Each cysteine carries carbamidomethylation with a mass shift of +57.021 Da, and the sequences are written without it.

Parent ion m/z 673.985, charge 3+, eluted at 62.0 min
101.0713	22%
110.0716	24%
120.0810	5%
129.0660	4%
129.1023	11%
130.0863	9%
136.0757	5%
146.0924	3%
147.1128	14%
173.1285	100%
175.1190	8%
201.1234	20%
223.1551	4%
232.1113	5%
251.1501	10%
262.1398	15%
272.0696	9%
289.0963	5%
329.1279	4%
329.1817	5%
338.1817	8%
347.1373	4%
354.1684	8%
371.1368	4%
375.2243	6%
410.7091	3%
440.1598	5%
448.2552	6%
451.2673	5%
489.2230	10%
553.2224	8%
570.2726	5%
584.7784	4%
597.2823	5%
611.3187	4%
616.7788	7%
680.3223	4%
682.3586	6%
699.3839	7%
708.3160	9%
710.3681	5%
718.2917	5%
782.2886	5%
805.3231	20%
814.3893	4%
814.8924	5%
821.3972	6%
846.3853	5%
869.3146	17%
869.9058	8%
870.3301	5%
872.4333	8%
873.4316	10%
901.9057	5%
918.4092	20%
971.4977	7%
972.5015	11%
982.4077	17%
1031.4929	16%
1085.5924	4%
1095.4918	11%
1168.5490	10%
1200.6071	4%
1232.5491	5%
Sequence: SLQCVSLHLLSNDM[Oxidation]CAR, probability 99%
Mods: oxidation on M14
Calculated monoisotopic mass: 2018.9336 Da
Intensity explained: 63%
Bonds covered: 8 of 16
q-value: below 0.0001
Taxon: Homo sapiens
Precursor neutral mass: 2018.933 Da
Order taken from the database: S1-L2, C4-L7, L10-S11, N12-D13, M14-A16
Assignments:
  173.1285 a2
  110.0716 immonium H
  101.0713 immonium Q
  805.3231 y7-CH4SO
  201.1234 b2
  918.4092 y8-CH4SO
  982.4077 y8
  1031.4929 y9-CH4SO
  1095.4918 y9
  489.2230 y4-CH4SO
  1168.5490 y10-CH4SO
  251.1501 internal LH
  553.2224 y4
  338.1817 internal SLH
  175.1190 y1
  616.7788 y10 2+
  451.2673 internal SLHL
  718.2917 y6-CH4SO
  570.2726 b5-H2O
  289.0963 internal QC
  782.2886 y6
  329.1817 b3
  846.3853 y14 2+
  901.9057 y15-NH3 2+
  1232.5491 y10
  814.8924 y14-CH4SO 2+ isotope
  584.7784 y10-CH4SO 2+
  223.1551 internal LH-CO
  611.3187 b11-NH3 2+
  329.1279 internal CVS-H2O
  814.3893 y14-CH4SO 2+
  347.1373 internal CVS

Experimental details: The specimen is from Homo sapiens. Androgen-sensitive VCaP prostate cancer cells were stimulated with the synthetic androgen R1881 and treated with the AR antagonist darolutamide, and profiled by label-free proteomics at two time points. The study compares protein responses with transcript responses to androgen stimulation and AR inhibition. Recorded for this sample: strain: VCaP; material: prostate cancer cell line. Digestion of the proteins employed trypsin. The spectra come from Q Exactive Plus, and fragmentation was by HCD.